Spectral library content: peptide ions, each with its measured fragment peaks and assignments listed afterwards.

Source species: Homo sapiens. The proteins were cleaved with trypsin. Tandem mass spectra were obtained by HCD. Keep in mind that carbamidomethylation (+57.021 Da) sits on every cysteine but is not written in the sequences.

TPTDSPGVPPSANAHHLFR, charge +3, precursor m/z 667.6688
<peaks>
120.081; I=7 [Imm-F]
129.102; I=31
147.113; I=7
155.082; I=10 [internal PG]
159.092; I=6
171.113; I=17 [a(2)]
175.119; I=18 [y(1)]
199.108; I=14 [b(2)]
204.135; I=13
242.114; I=7 [internal SPG]
245.096; I=18
251.103; I=16
254.150; I=6 [internal PGV]
273.091; I=8
282.146; I=6 [b(3)-H2O]
303.201; I=15
303.217; I=12
313.188; I=6
314.135; I=9 [internal PTD]
331.198; I=6
364.187; I=21
401.167; I=8 [internal PTDS]
402.133; I=8
415.183; I=7 [b(4)]
469.278; I=7
502.214; I=6 [b(5)]
572.332; I=10 [y(4)]
574.332; I=10
575.300; I=21 [y(10)^2]
615.312; I=6 [y(11)-NH3^2]
623.826; I=100 [y(11)^2]
689.359; I=8
709.392; I=10 [y(5)]
764.406; I=25
803.401; I=8
894.471; I=6 [y(7)]
1008.612; I=6
1052.542; I=10 [y(9)]
1149.594; I=24 [y(10)]
1246.646; I=34 [y(11)]
</peaks>
Conf.: firm, 99%

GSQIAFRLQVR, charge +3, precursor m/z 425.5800
<peaks>
110.072; I=10
117.066; I=22 [a(2)]
120.082; I=100 [Imm-F]
127.051; I=20 [b(2)-H2O]
129.066; I=11
129.103; I=30
130.087; I=7
136.076; I=18
144.077; I=9
145.061; I=24 [b(2)]
147.113; I=8
158.093; I=19 [y(1)-NH3]
175.120; I=93 [y(1)]
191.118; I=9
196.145; I=20
197.130; I=36
198.088; I=8 [internal SQ-H2O]
214.156; I=9
216.098; I=8 [internal SQ]
225.100; I=8
255.110; I=22 [b(3)-H2O]
267.149; I=18
273.060; I=10
287.151; I=11
331.210; I=7
336.220; I=9 [y(5)^2]
338.184; I=19
402.250; I=10 [y(3)]
409.756; I=22 [y(6)^2]
445.275; I=100 [y(7)^2]
456.295; I=22
460.314; I=7
501.816; I=62 [y(8)^2]
515.334; I=44 [y(4)]
557.338; I=64 [y(9)-NH3^2]
565.847; I=22 [y(9)^2]
654.407; I=21 [y(5)-NH3]
801.481; I=23 [y(6)-NH3]
829.499; I=9
872.508; I=25 [y(7)-NH3]
</peaks>
Conf.: good, 90%

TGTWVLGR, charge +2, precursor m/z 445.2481
<peaks>
120.081; I=5
129.103; I=8
130.066; I=7
130.087; I=5
131.082; I=13 [a(2)]
147.113; I=6
149.045; I=7
158.093; I=7 [y(1)-NH3]
159.076; I=25 [b(2)]
159.092; I=27 [Imm-W]
167.056; I=27
173.129; I=50
175.119; I=17 [y(1)]
201.124; I=10
214.119; I=7
215.116; I=6 [y(2)-NH3]
225.043; I=8
225.102; I=5
232.141; I=16 [y(2)]
234.144; I=6
242.152; I=5
258.162; I=5 [internal WV-CO]
260.139; I=8 [internal TW-CO]
286.155; I=5 [internal WV]
288.135; I=8 [internal TW]
307.177; I=7 [y(5)-NH3^2]
328.198; I=8 [y(3)-NH3]
341.018; I=6
342.997; I=7
343.197; I=5
345.225; I=41 [y(3)]
359.028; I=100
385.719; I=10 [y(7)-H2O^2]
400.198; I=5
448.276; I=8
576.335; I=5
630.373; I=52 [y(5)]
689.420; I=17
731.420; I=13 [y(6)]
788.441; I=12 [y(7)]
</peaks>
Conf.: firm, 99%

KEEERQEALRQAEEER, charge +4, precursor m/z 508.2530
<peaks>
129.102; I=13
175.119; I=8 [y(1)]
242.150; I=3
304.162; I=15 [y(2)]
322.163; I=4
370.688; I=39
378.715; I=4
431.235; I=4
433.200; I=3 [y(3)]
448.941; I=3
497.259; I=4
499.496; I=5
499.742; I=5
503.997; I=100 [p-NH3^4]
504.247; I=89 [p-NH3^4 isotope]
505.594; I=3 [y(12)^3]
505.928; I=4 [y(12)^3 isotope]
543.285; I=4
548.608; I=17 [y(13)^3]
551.284; I=11 [y(9)^2]
562.247; I=3 [y(4)]
571.285; I=4
576.285; I=4 [b(14)^3]
585.617; I=3
585.954; I=4
591.623; I=30 [y(14)^3]
628.632; I=10
634.637; I=95 [y(15)^3]
637.790; I=3
637.963; I=4
638.299; I=6
643.317; I=23
671.331; I=7
679.835; I=4 [y(11)^2]
735.352; I=6
740.368; I=17
761.340; I=3 [y(6)]
784.423; I=8
799.876; I=8
864.403; I=4
</peaks>
Conf.: firm, 99%

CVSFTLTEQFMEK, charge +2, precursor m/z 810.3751
<peaks>
110.071; I=2
120.081; I=8 [Imm-F]
129.102; I=3 [y(1)-H2O]
133.043; I=10 [a(1)]
141.102; I=8
147.113; I=5 [y(1)]
161.038; I=4
169.097; I=7
187.090; I=6
187.144; I=2 [internal TL-CO]
207.113; I=5 [internal SF-CO]
214.101; I=2
215.085; I=11
215.139; I=2 [internal TL]
232.111; I=100 [a(2)]
235.108; I=4 [internal SF]
258.108; I=3 [internal EQ]
258.144; I=5 [y(2)-H2O]
260.106; I=23 [b(2)]
276.155; I=4 [y(2)]
318.144; I=6 [internal SFT-H2O]
329.127; I=16 [b(3)-H2O]
330.111; I=3
336.155; I=6 [internal SFT]
347.138; I=17 [b(3)]
359.155; I=6 [internal TEQ]
387.166; I=2 [internal EQF-H2O]
405.177; I=3 [internal EQF]
407.195; I=7 [y(3)]
431.229; I=3
506.224; I=4 [internal TEQF]
554.264; I=12 [y(4)]
665.297; I=4 [y(5)-NH3]
682.321; I=7 [y(5)]
720.356; I=3
912.411; I=12 [y(7)]
1025.496; I=7 [y(8)]
1126.542; I=11 [y(9)]
1273.612; I=4 [y(10)]
1360.644; I=13 [y(11)]
</peaks>
Conf.: firm, 99%